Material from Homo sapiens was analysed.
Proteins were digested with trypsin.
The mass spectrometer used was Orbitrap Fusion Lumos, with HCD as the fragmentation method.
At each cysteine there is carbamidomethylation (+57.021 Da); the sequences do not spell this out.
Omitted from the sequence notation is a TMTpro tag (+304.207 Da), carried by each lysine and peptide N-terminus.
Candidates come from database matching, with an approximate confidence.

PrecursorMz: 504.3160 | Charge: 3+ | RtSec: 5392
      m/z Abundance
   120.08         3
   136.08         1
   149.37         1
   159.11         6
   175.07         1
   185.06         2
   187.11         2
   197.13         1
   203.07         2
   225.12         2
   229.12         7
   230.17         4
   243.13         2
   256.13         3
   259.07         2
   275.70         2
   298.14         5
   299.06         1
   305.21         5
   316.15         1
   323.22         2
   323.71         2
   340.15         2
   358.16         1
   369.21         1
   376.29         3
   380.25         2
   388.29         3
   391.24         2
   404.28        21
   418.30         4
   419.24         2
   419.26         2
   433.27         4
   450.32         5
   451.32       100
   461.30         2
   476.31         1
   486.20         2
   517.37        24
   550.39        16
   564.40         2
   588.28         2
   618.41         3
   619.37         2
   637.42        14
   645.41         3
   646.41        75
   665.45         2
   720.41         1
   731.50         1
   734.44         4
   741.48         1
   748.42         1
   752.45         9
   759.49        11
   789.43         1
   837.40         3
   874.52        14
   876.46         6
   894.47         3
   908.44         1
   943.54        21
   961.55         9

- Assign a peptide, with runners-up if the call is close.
  VLELDSVK
How sure: confident, 99%

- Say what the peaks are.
  451.32 is y1, 550.39 is y2, 275.70 is y2++, 637.42 is y3, 752.45 is y4, 433.27 is y5++, 404.28 is b1, 517.37 is b2, 646.41 is b3, 759.49 is b4, 874.52 is b5, 961.55 is b6, 734.44 is y4-H2O, 741.48 is b4-H2O, 943.54 is b6-H2O, 376.29 is a1, 618.41 is a3, 731.50 is a4, 159.11 is int(SV-CO), 175.07 is int(DS-CO), 185.06 is int(DS-H2O), 187.11 is int(SV), 203.07 is int(DS), 225.12 is int(LE-H2O), 229.12 is int(LD), 243.13 is int(LE), 298.14 is int(LDS-H2O), 316.15 is int(LDS), 340.15 is int(ELD-H2O), 358.16 is int(ELD), 305.21 is tag ion

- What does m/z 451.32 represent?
  You are looking at y1 at m/z 451.32, which corresponds to the last residue (K), charge 1+.